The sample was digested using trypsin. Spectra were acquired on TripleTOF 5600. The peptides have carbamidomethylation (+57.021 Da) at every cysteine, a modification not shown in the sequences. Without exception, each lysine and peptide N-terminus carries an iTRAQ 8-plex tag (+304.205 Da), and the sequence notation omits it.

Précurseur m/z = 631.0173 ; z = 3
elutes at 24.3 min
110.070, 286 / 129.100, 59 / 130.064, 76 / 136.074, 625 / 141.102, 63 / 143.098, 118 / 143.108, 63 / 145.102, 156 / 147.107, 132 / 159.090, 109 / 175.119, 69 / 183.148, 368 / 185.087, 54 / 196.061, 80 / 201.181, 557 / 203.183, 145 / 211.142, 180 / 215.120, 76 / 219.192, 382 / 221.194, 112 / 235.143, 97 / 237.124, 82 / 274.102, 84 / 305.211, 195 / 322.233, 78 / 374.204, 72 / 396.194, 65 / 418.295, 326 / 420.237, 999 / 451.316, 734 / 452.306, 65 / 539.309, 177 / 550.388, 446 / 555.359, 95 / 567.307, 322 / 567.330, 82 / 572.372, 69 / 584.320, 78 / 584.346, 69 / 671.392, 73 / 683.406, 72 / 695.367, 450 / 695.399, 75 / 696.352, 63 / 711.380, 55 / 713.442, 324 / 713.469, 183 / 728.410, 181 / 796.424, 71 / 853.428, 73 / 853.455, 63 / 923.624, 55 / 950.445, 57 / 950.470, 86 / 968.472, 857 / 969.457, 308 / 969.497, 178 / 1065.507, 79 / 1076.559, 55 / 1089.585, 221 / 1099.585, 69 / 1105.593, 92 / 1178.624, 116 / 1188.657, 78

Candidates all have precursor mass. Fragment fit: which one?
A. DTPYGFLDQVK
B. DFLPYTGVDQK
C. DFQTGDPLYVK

It's C: DFQTGDPLYVK. b and y ions with a match: 3 for A, 3 for B and 10 for C.

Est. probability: 0.99
Peak assignments: 136.074 imm(Y) | 183.148 PL-28 internal | 211.142 PL internal | 274.102 TGD internal | 305.211 whole tag | 374.204 PLY internal | 420.237 b1 | 451.316 y1 | 539.309 a2 | 550.388 y2 | 567.307 b2 | 695.367 b3 | 713.442 y3 | 796.424 b4 | 853.428 b5 | 950.445 b6-18 | 968.472 b6 | 1065.507 b7